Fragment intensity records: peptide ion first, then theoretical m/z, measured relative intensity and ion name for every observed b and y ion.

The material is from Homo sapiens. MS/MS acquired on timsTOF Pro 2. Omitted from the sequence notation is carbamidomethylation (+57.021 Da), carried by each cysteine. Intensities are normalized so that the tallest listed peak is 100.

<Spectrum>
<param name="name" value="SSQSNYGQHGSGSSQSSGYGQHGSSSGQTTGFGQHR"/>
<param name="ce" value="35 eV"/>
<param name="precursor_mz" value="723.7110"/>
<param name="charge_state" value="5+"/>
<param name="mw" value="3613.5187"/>
<mass>303.1299 322.6668 390.1619 497.2579 504.2049 644.3263 701.3478 703.8240 772.3535 802.3954 864.8935 903.4431 1133.4607 1262.5873</mass>
<abundance>38 78 49 22 47 48 54 27 68 57 100 29 55 5</abundance>
<ion>"b3" "y5²⁺" "b4" "y4" "b5" "y5" "y6" "y14²⁺" "y15²⁺" "y7" "y17²⁺" "y8" "b11" "y12"</ion>
</Spectrum>

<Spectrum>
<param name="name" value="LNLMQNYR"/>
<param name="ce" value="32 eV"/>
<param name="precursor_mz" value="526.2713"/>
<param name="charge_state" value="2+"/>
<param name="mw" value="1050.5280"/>
<mass>228.1343 341.2183 452.2252 580.2838 600.3174 711.3243 824.4083 938.4512</mass>
<abundance>100 32 81 64 90 89 40 62</abundance>
<ion>"b2" "b3" "y3" "y4" "b5" "y5" "y6" "y7"</ion>
</Spectrum>

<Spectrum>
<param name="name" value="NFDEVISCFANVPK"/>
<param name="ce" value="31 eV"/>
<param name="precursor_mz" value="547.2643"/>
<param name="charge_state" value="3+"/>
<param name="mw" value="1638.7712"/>
<mass>244.1656 262.1186 343.2340 377.1456 418.2102 506.1881 528.3140 605.2566 675.3824 718.3406 835.4131 922.4451</mass>
<abundance>40 87 100 49 43 57 23 50 70 51 81 52</abundance>
<ion>"y2" "b2" "y3" "b3" "y7²⁺" "b4" "y5" "b5" "y6" "b6" "y7" "y8"</ion>
</Spectrum>

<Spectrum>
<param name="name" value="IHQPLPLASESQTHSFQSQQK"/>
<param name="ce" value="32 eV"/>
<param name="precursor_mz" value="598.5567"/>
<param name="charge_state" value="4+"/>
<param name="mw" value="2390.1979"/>
<mass>251.1503 275.1714 343.7029 379.2088 403.2299 435.7634 476.2616 490.2620 589.3456 609.7968 618.3206 653.3127 686.3984 717.8340 761.3500 765.3890 796.8686 799.4825 852.4210 853.4106 901.9370 957.5516 989.4799 1090.5276</mass>
<abundance>24 52 67 54 68 66 42 30 100 41 47 45 37 27 52 19 58 80 27 67 55 44 55 29</abundance>
<ion>"b2" "y2" "b6²⁺" "b3" "y3" "b8²⁺" "b4" "y4" "b5" "y10²⁺" "y5" "y11²⁺" "b6" "y12²⁺" "y13²⁺" "y6" "y14²⁺" "b7" "y7" "y15²⁺" "y16²⁺" "b9" "y8" "y9"</ion>
</Spectrum>

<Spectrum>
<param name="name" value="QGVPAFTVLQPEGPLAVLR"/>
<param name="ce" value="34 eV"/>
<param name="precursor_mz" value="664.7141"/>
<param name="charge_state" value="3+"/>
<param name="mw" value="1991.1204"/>
<mass>476.2847 600.3140 646.3903 668.4454 701.3617 725.4669 800.4301 951.5622 1041.5728 1079.6207</mass>
<abundance>36 81 48 100 76 23 72 41 80 47</abundance>
<ion>"y9²⁺" "b6" "y12²⁺" "y6" "b7" "y7" "b8" "y9" "b10" "y10"</ion>
</Spectrum>

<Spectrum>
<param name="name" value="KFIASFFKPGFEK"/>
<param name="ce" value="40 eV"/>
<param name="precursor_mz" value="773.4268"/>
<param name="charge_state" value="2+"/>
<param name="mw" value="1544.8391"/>
<mass>389.2547 577.2980 841.4607 852.4614 999.5298 1086.5619</mass>
<abundance>100 56 46 51 81 65</abundance>
<ion>"b3" "y5" "b7" "y7" "y8" "y9"</ion>
</Spectrum>

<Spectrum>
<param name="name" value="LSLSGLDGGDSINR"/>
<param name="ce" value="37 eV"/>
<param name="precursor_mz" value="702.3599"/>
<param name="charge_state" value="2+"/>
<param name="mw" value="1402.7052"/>
<mass>314.2074 401.2395 458.2609 489.2780 571.3450 604.3049 661.3264 686.3719 718.3478 833.3748 946.4589 1003.4803 1090.5123 1203.5964</mass>
<abundance>37 12 38 25 41 23 32 25 43 38 26 100 49 33</abundance>
<ion>"b3" "b4" "b5" "y4" "b6" "y5" "y6" "b7" "y7" "y8" "y9" "y10" "y11" "y12"</ion>
</Spectrum>

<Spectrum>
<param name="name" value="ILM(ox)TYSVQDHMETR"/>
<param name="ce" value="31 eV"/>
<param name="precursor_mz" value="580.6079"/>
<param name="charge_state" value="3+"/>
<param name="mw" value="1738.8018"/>
<mass>405.2092 475.2585 536.2497 757.3242 788.3356 813.8661 916.3942 1015.4626 1102.4946</mass>
<abundance>46 24 11 100 43 64 43 51 22</abundance>
<ion>"y3" "b4" "y4" "y12²⁺" "y6" "y13²⁺" "y7" "y8" "y9"</ion>
</Spectrum>